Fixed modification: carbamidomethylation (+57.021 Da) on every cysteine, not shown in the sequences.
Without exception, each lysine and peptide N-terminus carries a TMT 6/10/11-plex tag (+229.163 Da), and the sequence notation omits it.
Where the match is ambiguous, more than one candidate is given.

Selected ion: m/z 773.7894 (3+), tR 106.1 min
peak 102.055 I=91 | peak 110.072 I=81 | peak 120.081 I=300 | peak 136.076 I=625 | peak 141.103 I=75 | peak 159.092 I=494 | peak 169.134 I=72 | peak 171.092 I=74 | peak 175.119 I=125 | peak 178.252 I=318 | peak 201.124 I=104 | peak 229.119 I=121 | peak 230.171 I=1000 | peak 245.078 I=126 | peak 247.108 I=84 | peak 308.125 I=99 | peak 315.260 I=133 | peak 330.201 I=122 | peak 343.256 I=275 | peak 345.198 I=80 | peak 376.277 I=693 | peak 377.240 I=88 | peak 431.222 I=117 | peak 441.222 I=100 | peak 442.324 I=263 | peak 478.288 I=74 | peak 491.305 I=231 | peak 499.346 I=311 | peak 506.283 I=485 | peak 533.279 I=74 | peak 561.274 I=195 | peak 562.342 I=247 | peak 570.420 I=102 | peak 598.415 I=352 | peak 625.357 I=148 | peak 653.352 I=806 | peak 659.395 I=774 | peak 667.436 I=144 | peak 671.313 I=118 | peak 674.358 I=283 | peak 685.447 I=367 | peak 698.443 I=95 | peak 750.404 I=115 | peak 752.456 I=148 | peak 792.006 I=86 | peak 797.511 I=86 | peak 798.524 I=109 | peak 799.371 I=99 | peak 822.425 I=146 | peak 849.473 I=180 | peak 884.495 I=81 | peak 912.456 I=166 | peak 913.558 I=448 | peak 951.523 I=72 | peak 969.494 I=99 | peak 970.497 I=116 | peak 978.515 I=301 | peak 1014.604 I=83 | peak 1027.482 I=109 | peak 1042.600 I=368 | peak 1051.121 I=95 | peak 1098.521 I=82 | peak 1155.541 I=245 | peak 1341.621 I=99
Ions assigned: y1 376.277; b1 345.198; b3 561.274; b4 674.358; b6 884.495; a3 533.279; precursor-CH4SO+++ 752.456; imm(E) 102.055; cleaved tag 230.171
Call: DSELPIM[Oxidation]AIEELKK
Probability correct: 90%
Alternatives: none close
Theoretical neutral mass: 2318.3376 Da | Share of listed intensity explained: 19% | Backbone bonds with an ion: 5 of 13 | Source protein: Citrate lyase alpha chain (Dhaf_4206, B8FTX1) | Protein's organism: Desulfitobacterium hafniense | Precursor neutral mass: 2318.346 Da | Order taken from the database: S2-E3, P5-I6, M7-K13
Probably co-isolated: FEFPVEWGADLQTEHER, 3+, precursor 773.72. Ions: y1 175.119; y3 441.222; b2 506.283; b3 653.352; y5 671.313; b4 750.404; y6 799.371; b5 849.473; y7 912.456; b6 978.515; y8 1027.482; y9 1098.521; y10 1155.541; y11 1341.621

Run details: Sample species: Desulfitobacterium hafniense DCB-2. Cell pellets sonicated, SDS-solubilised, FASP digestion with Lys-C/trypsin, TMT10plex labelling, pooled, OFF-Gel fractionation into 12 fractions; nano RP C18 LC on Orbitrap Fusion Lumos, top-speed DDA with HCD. Conditions of this sample: strain: DCB-2; material: cells; extract: OFF-Gel peptide fraction; fraction: 01. The peptides result from digestion with trypsin. The mass spectrometer used was Orbitrap Fusion Lumos, with HCD as the fragmentation method.